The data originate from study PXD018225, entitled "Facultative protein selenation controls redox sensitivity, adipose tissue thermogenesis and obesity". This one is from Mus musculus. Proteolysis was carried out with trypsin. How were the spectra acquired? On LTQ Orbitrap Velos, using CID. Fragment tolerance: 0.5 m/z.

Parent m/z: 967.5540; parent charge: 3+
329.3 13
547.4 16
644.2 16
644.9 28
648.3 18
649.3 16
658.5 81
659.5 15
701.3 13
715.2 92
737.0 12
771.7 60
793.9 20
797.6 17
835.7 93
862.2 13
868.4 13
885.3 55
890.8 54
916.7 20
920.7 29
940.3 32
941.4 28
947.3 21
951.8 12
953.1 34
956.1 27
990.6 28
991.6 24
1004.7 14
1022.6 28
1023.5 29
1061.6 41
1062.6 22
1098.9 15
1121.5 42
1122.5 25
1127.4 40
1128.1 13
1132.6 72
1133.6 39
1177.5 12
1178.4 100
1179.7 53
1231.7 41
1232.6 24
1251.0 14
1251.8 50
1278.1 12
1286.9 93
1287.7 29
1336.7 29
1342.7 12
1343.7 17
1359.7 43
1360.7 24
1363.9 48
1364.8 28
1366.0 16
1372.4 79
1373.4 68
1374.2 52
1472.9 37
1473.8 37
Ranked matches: {"[TMT6plex]-VAFTGSTEVGHLIQVAAGSSNLK[TMT6plex]R": "almost certain, 99%"}
Chemical formula: C122[13C]8H216N34[15N]2O38; Monoisotopic mass: 2899.6285 Da; Mass error: +4.0 ppm; Share of listed intensity explained: 62%; Protein match: Aldehyde dehydrogenase, mitochondrial (Aldh2, P47738); Precursor neutral mass: 2899.640 Da
Peak annotations:
- 990.6: y7
- 1061.6: y8
- 1132.6: y9
- 1231.7: y10
- 1359.7: y11
- 1472.9: y12
- 737.0: y12++
- 793.9: y13++
- 862.2: y14++
- 890.8: y15++
- 940.3: y16++
- 1004.7: y17++
- 1098.9: y19++
- 1127.4: y20++
- 1177.5: y21++
- 1251.0: y22++
- 1286.9: y23++
- 329.3: b1
- 547.4: b3
- 648.3: b4
- 1022.6: b8
- 1121.5: b9
- 658.5: b11++
- 715.2: b12++
- 771.7: b13++
- 835.7: b14++
- 885.3: b15++
- 920.7: b16++
- 956.1: b17++
- 1363.9: b23++
- 1342.7: y11-NH3
- 1062.6: y8 iso1
- 1122.5: b9 iso1
- 1133.6: y9 iso1
- 1232.6: y10 iso1
- 1360.7: y11 iso1
- 1473.8: y12 iso1